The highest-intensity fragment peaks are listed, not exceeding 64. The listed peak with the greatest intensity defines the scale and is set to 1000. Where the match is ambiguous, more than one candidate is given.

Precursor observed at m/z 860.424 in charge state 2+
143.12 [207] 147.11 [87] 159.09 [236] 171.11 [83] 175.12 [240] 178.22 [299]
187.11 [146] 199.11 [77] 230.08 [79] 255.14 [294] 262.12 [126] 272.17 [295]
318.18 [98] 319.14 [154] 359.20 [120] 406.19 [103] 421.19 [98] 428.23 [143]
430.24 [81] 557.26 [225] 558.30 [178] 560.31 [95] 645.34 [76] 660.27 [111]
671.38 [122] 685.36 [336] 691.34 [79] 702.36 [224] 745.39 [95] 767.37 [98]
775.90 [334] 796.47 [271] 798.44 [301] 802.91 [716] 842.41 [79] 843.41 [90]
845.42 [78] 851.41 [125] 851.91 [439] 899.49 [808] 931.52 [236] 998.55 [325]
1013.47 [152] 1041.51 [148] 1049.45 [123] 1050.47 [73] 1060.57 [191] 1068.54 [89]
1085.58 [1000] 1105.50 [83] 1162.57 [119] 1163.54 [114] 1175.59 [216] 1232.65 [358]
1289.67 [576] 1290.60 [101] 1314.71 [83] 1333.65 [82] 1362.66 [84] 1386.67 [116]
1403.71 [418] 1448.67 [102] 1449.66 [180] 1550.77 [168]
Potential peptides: {"DSWRDEFLIQASPR": "99%"}
PTMs: none
Intensity explained: 30%
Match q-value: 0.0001
Cleavage: one end was not made by the enzyme
Peaks accounted for: y1 at 175.12; y2 at 272.17; y3 at 359.20; y4 at 430.24; y5 at 558.30; y6 at 671.38; y8 at 931.52; y9 at 1060.57; y10 at 1175.59; y13²⁺ at 802.91; b5 at 660.27; b8 at 1049.45; b10 at 1290.60; b12 at 1448.67; y2-NH3 at 255.14; p-H2O²⁺ at 851.41; p-NH3²⁺ at 851.91; immonium W at 159.09

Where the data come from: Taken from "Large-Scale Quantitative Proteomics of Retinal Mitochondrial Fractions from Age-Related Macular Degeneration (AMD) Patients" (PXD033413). Taxon: Homo sapiens. Protease used: trypsin. The spectra were recorded on Orbitrap Fusion Lumos.